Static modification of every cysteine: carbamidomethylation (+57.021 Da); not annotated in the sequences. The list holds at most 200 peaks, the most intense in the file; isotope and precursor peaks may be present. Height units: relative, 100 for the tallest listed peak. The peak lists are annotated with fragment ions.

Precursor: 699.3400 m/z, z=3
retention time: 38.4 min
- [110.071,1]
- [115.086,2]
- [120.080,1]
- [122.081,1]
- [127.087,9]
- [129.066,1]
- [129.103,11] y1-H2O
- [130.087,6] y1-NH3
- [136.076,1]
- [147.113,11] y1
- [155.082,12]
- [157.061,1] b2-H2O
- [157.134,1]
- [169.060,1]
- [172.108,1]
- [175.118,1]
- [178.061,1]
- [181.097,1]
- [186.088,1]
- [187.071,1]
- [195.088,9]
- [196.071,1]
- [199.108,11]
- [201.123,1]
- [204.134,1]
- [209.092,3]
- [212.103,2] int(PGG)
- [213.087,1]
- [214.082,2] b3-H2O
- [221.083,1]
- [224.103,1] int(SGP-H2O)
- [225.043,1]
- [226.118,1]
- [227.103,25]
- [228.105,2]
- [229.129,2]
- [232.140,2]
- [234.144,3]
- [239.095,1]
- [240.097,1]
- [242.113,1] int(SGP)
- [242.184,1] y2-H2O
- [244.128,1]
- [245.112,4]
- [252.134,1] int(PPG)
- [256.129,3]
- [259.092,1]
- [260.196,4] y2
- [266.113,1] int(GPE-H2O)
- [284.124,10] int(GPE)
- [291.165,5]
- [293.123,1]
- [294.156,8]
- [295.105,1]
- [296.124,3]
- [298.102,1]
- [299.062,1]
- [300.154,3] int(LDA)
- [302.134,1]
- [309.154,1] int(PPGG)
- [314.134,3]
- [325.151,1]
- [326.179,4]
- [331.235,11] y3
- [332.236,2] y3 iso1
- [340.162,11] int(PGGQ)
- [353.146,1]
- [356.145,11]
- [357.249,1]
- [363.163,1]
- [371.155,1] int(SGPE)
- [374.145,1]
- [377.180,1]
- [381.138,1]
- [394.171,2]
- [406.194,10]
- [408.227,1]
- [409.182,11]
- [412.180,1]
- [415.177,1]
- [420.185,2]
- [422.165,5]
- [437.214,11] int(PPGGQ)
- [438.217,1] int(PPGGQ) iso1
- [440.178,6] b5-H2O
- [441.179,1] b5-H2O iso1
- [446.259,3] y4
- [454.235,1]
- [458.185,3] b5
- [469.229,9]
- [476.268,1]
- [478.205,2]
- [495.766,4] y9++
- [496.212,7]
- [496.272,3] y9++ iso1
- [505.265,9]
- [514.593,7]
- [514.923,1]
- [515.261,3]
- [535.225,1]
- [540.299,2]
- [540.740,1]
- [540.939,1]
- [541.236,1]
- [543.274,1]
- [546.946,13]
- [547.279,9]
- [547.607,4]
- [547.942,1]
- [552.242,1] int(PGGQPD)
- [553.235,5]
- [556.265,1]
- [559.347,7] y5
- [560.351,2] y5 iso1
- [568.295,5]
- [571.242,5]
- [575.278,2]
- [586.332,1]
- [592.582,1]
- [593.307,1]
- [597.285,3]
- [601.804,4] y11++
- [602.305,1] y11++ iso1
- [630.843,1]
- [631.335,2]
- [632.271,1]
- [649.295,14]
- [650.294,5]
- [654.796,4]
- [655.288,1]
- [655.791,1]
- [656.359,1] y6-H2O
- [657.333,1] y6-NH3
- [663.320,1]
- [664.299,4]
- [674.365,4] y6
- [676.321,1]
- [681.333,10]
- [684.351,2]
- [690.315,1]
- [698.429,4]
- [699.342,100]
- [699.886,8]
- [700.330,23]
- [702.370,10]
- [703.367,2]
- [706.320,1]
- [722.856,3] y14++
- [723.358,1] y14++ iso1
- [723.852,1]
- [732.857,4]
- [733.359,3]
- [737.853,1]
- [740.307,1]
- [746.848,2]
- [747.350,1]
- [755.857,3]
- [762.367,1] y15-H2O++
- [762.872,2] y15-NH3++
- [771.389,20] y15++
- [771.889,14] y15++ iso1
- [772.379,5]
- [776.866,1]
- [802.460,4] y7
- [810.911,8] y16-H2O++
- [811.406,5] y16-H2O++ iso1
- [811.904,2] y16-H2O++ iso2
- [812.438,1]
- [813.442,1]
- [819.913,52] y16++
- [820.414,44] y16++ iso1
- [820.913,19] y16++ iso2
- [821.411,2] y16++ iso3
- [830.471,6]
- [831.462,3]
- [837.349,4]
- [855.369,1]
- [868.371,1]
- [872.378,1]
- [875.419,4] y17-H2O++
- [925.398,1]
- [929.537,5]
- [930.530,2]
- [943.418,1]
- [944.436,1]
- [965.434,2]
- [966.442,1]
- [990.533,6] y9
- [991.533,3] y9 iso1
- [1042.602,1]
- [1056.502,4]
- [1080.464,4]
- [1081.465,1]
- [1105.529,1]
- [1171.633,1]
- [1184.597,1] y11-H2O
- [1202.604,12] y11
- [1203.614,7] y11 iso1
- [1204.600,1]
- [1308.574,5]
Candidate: SSGPEPPGGQPDGMKDLDAIK [secure]
Modifications: none | Chemical formula: C88H142N24O33S | Precursor error: +4.3 ppm | Cleavages seen: 12 of 20 | Protein match: CUGBP Elav-like family member 5 (CELF5, Q8N6W0) | Order taken from the database: S1-E5, G8-Q10, P11-D12, G13-M14

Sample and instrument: The sample material stems from Homo sapiens. Method used for fragmentation: HCD.